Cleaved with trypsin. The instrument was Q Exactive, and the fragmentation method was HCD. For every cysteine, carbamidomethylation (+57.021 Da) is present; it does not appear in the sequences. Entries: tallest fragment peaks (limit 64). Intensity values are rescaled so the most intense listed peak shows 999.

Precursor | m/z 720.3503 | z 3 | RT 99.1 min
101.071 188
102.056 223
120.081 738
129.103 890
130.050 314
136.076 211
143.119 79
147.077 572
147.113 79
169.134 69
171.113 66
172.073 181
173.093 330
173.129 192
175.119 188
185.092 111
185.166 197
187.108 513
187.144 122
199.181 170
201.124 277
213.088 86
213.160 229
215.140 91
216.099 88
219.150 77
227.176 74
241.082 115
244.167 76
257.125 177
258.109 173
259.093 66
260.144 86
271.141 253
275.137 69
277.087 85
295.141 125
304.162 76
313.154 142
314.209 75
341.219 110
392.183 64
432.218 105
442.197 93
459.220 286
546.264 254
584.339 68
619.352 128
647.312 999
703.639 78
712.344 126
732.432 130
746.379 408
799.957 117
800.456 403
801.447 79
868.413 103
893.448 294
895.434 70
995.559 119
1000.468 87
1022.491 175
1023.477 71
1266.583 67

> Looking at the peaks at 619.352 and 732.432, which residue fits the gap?
Subtraction gives 113.080, which matches the residue mass of leucine or isoleucine (L/I) (113.084).

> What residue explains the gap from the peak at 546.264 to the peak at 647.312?
The interval measures 101.048 and matches threonine (T), residue mass 101.048.

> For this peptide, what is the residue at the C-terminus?
It is arginine (R).

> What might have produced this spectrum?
{"VKDYLLM(ox)EEEFVTNQER": "99%"}

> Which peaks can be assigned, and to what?
mz,ion
647.312,y_5
120.081,immonium F
746.379,y_6
893.448,y_7
546.264,y_4
102.056,immonium E
136.076,immonium Y
175.119,y_1
101.071,immonium Q
1022.491,y_8
732.432,b_6
619.352,b_5
432.218,y_3
304.162,y_2
1266.583,b_10
392.183,int. DYL